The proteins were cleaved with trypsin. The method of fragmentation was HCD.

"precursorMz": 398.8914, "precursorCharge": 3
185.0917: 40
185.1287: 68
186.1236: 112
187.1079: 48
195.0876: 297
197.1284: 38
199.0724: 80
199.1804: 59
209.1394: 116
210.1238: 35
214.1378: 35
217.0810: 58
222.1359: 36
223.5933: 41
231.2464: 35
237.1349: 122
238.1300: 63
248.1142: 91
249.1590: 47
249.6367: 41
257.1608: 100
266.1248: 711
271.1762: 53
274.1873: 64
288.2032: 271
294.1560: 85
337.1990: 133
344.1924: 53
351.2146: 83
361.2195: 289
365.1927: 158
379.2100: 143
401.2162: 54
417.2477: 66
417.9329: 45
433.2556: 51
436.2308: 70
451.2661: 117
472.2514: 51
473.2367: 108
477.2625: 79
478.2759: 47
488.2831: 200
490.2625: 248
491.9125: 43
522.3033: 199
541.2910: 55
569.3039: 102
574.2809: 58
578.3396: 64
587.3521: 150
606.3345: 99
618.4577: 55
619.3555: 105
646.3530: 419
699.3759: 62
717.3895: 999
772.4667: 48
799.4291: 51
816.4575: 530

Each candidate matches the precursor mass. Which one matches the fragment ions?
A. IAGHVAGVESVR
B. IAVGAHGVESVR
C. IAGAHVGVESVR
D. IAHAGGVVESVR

Candidate A, IAGHVAGVESVR. A count of matched b and y ions gives 12 for A, 7 for B, 8 for C and 6 for D.

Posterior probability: 0.99
Peak labels: 185.1287 b2, 187.1079 internal SV, 195.0876 internal GH, 199.0724 internal ES-H2O, 209.1394 internal HV-CO, 217.0810 internal ES, 237.1349 internal HV, 257.1608 y2-NH3, 266.1248 internal AGH, 274.1873 y2, 294.1560 internal GHV, 344.1924 y3-NH3, 351.2146 a4, 361.2195 y3, 365.1927 internal AGHV, 379.2100 b4, 472.2514 y4-H2O, 473.2367 y4-NH3, 477.2625 y9^2, 478.2759 b5, 490.2625 y4, 541.2910 y11^2, 578.3396 a7, 606.3345 b7, 646.3530 y6, 699.3759 y7-H2O, 717.3895 y7, 799.4291 y8-NH3, 816.4575 y8